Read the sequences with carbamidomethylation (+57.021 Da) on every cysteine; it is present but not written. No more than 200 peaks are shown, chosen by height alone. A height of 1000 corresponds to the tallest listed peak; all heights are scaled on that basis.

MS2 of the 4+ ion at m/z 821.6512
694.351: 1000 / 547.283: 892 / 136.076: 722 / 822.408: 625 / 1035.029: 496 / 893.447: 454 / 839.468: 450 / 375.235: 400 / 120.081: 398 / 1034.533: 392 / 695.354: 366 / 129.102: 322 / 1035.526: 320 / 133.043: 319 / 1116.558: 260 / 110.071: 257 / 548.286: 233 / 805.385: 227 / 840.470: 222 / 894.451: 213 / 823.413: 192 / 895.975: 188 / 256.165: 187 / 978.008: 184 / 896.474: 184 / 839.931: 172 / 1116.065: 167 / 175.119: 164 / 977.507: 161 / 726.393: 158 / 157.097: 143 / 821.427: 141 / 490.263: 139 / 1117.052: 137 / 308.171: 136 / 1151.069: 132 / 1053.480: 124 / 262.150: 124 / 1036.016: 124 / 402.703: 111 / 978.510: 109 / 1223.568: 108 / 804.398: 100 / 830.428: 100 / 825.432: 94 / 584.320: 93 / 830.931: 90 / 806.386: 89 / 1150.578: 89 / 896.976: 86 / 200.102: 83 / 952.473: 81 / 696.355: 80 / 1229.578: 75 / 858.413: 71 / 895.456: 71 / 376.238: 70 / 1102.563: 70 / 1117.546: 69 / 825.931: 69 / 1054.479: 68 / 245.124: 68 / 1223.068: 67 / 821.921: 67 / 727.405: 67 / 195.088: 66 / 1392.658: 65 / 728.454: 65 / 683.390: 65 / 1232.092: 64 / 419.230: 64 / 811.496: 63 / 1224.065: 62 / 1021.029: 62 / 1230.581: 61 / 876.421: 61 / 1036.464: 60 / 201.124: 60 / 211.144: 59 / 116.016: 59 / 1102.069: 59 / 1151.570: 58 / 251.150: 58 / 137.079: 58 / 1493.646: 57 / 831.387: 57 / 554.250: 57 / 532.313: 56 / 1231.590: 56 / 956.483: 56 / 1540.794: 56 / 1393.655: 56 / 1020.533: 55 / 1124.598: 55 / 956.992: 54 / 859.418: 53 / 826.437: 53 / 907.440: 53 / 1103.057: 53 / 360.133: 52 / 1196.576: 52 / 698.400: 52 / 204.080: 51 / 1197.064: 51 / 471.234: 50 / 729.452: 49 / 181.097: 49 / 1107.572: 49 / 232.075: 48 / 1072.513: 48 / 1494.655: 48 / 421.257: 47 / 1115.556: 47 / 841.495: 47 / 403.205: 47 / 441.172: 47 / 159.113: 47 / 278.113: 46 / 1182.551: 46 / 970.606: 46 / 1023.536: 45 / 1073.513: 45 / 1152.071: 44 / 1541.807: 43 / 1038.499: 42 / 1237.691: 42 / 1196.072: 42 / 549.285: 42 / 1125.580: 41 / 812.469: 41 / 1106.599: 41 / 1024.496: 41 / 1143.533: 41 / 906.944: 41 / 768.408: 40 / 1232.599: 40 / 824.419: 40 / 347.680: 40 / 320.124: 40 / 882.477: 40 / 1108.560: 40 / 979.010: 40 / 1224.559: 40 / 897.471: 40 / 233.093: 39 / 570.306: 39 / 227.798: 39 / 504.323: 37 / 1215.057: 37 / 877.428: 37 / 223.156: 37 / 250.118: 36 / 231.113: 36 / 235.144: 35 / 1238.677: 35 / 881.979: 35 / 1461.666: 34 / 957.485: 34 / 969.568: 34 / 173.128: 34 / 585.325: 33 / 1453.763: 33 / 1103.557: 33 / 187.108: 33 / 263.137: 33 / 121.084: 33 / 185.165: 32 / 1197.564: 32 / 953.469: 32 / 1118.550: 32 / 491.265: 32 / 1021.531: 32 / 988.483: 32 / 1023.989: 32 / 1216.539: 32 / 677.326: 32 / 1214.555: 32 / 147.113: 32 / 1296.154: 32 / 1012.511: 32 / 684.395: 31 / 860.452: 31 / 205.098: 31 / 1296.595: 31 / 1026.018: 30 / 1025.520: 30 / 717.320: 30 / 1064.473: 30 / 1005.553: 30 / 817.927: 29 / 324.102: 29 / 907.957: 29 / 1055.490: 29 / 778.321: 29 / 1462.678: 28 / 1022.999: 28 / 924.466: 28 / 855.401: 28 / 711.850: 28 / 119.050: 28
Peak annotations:
175.119 y1 +R
262.150 y2 +S
375.235 y3 +I
490.263 y4 +D
547.283 y5 +G
694.351 y6 +F
347.680 y6++
893.447 y8 +AQ
1053.480 y9 +C
1216.539 y10 +Y
1493.646 y12 +YN
1223.068 y21++
157.097 b2 +GV
256.165 b3 +V
419.230 b4 +Y
532.313 b5 +L
726.393 b7 +GH
839.468 b8 +L
1124.598 b11 +PST
1237.691 b12 +L
1453.763 b14 +SE
1540.794 b15 +S
895.975 b17++ +HI
977.507 b18++ +Y
1034.533 b19++ +N
1116.065 b20++ +Y
1196.072 b21++ +C
245.124 y2-NH3
677.326 y6-NH3
804.398 y7-H2O
805.385 y7-NH3
402.703 y7-H2O++
876.421 y8-NH3
1036.464 y9-NH3
1214.555 y21-NH3++
1005.553 b10-H2O
1106.599 b11-H2O
830.428 b16-H2O++
1025.520 b19-H2O++
129.102 a2
698.400 a7
173.128 internal LS-CO
195.088 internal GH
200.102 internal AQ
201.124 internal LS
204.080 internal CA-CO
205.098 internal FG
211.144 internal LP
223.156 internal HL-CO
232.075 internal CA
235.144 internal VY-CO
250.118 internal YN-CO
251.150 internal HL
263.137 internal VY
278.113 internal YN
308.171 internal LGH
320.124 internal FGD
324.102 internal YC
360.133 internal CAQ
421.257 internal LGHL
441.172 internal SESH
471.234 internal YLGH
110.071 imm(H)
120.081 imm(F)
133.043 imm(C(cam))
136.076 imm(Y)
121.084 imm(F) iso1
137.079 imm(Y) iso1
376.238 y3 iso1
403.205 y7-H2O++ iso1
491.265 y4 iso1
548.286 y5 iso1
549.285 y5 iso2
695.354 y6 iso1
696.355 y6 iso2
806.386 y7-NH3 iso1
830.931 b16-H2O++ iso1
840.470 b8 iso1
877.428 y8-NH3 iso1
894.451 y8 iso1
895.456 y8 iso2
896.474 b17++ iso1
896.976 b17++ iso2
897.471 b17++ iso3
978.008 b18++ iso1
978.510 b18++ iso2
979.010 b18++ iso3
1026.018 b19-H2O++ iso1
1035.029 b19++ iso1
1035.526 b19++ iso2
1054.479 y9 iso1
1055.490 y9 iso2
1116.558 b20++ iso1
1117.052 b20++ iso2
1117.546 b20++ iso3
1196.576 b21++ iso1
1215.057 y21-NH3++ iso1
1223.568 y21++ iso1
1224.065 y21++ iso2
1224.559 y21++ iso3
1494.655 y12 iso1
1541.807 b15 iso1
Proposed peptide: GVVYLGHLPSTLSESHIYNYCAQFGDISR, almost certain, 99%
Modified residues: only the fixed ones
Elemental formula: C147H219N39O45S
Calculated monoisotopic mass: 3282.5768 Da
Intensity explained: 71%
Bonds covered: 21 of 28
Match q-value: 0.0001
Source protein: MKI67 FHA domain-interacting nucleolar phosphoprotein (Nifk, Q91VE6)
Residues: 47-75
Order not shown by the fragments: G1-V2, G6-H7, P9-T11, S13-E14, H16-I17, A22-Q23

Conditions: This sample is of Mus musculus origin. Proteins were proteolysed with trypsin. Acquisition: HCD on Orbitrap Exploris 480.